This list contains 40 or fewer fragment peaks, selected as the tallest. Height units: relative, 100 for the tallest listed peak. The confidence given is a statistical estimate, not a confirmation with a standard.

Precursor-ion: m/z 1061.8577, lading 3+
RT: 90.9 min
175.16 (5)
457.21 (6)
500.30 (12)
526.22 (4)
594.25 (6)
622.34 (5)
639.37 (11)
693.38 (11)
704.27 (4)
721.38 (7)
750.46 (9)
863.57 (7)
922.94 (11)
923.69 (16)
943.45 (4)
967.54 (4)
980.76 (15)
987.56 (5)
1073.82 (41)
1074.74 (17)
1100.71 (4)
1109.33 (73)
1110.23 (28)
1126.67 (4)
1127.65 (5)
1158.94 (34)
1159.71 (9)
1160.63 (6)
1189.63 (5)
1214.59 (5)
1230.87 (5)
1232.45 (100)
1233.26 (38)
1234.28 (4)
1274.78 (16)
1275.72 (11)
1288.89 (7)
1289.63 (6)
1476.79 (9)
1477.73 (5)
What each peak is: 175.16 (y1 +R); 750.46 (y6); 863.57 (y7 +I); 1274.78 (y12); 1476.79 (y14 +SD); 922.94 (y17^2 +RPD); 980.76 (y18^2 +D); 1109.33 (y20^2 +AW); 1158.94 (y21^2 +V); 1232.45 (y22^2 +F); 1288.89 (y23^2 +I); 457.21 (b4); 721.38 (b6 +C(triox)I); 967.54 (b8 +FV); 693.38 (y5 or a6); 1073.82 (y19^2 or y9); 1275.72 (y12 13C)
Sequence: VNKDC(triox)IFVAWDRPDSDGGSPIIGYLIER
ID confidence: 85%
Competing matches: other [15%]
Molecular formula: C140H215N37O46S
Theoretical neutral mass: 3182.5343 Da
Precursor error: +5.3 ppm
Backbone bonds with an ion: 12 of 27
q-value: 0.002
Protein: Titin (TTN, Q8WZ42)
Protein positions: 20030-20057
Taxon: Homo sapiens
Precursor neutral mass: 3182.551 Da

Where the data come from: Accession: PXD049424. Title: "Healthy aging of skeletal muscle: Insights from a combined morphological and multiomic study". Sampled organism(s): Homo sapiens. Experimental condition: material: skeletal muscle biopsy; clinical group: healthy (no neuromuscular disorder); extract: whole tissue protein lysate, tryptic digest. Peptides were produced with trypsin as the protease. The fragmentation method was HCD, and the measurements were made on Orbitrap Fusion Lumos. Fragment tolerance: 0.5 m/z.